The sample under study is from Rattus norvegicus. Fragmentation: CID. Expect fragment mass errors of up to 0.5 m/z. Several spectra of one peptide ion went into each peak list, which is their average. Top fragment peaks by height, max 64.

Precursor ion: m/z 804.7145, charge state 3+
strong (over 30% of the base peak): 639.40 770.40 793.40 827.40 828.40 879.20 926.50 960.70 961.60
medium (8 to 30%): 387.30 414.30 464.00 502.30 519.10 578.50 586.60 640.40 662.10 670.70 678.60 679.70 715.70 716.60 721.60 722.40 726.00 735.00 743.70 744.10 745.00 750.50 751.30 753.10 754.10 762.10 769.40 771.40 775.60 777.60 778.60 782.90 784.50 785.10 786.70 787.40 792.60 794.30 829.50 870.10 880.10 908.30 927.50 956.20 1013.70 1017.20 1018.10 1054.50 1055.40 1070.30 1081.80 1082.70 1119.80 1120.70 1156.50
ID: YSELYHDFTTTQVGMHDLVR
Reliability: 99%
Formula: C107H158N28O34S; Theoretical neutral mass: 2411.1216 Da; Intensity explained: 59%; Species: Rattus norvegicus; Residues the ladder does not order: Y1-S2, H6-D7, L18-V19
What each peak is:
387.30	y(3)
502.30	y(4)
578.50	y(10) 2+
639.40	y(5)
640.40	y(5) iso1
735.00	b(12)-H2O 2+
744.10	b(12) 2+ or y(13)-H2O 2+
753.10	y(13) 2+
770.40	y(6)
771.40	y(6) iso1
784.50	b(13)-H2O 2+
793.40	b(6) or b(13) 2+
827.40	y(7)
828.40	y(7) iso1
879.20	y(15) 2+
908.30	b(7)
926.50	y(8)
927.50	y(8) iso1
956.20	b(16) 2+
960.70	y(16) 2+
1013.70	b(17) 2+
1017.20	y(17) 2+
1054.50	y(9)
1055.40	b(8)
1081.80	y(18) 2+
1119.80	b(19) 2+
1156.50	b(9)